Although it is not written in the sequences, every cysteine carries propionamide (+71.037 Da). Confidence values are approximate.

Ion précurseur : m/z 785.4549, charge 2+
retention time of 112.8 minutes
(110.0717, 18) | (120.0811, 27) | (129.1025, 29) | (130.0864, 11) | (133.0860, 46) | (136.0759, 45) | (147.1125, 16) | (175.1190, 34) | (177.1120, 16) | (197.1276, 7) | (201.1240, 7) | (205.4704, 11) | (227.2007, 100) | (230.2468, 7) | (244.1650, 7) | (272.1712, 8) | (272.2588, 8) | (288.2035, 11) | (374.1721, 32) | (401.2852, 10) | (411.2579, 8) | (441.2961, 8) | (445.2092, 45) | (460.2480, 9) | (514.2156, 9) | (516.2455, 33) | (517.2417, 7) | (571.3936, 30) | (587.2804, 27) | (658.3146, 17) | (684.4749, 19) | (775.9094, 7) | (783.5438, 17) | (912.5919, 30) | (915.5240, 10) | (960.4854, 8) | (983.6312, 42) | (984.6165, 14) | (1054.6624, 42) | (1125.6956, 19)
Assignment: (pyro)-EVYAAAAEVLGLILR (confidence 0.75); something unlisted (confidence 0.25)
Precursor neutral mass: 1568.895 Da
What each peak is:
y1 +R	175.12
y2 +L	288.20
y3 +I	401.29
y5 +GL	571.39
y6 +L	684.47
y7 +V	783.54
y8 +E	912.59
y9 +A	983.63
y10 +A	1054.66
y11 +A	1125.70
b3 +(pyro)-EVY	374.17
b4 +A	445.21
b5 +A	516.25
b6 +A	587.28
b7 +A	658.31
imm(Y)	136.08

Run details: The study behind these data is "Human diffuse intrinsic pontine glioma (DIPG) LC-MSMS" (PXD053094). The analysed material came from Homo sapiens. The sample: material: anti-Flag immunoprecipitate from whole-cell lysate; extract: Flag affinity pull-down, SDS-PAGE gel bands. Digestion protease: trypsin. MS/MS on Q Exactive HF, fragmentation by HCD.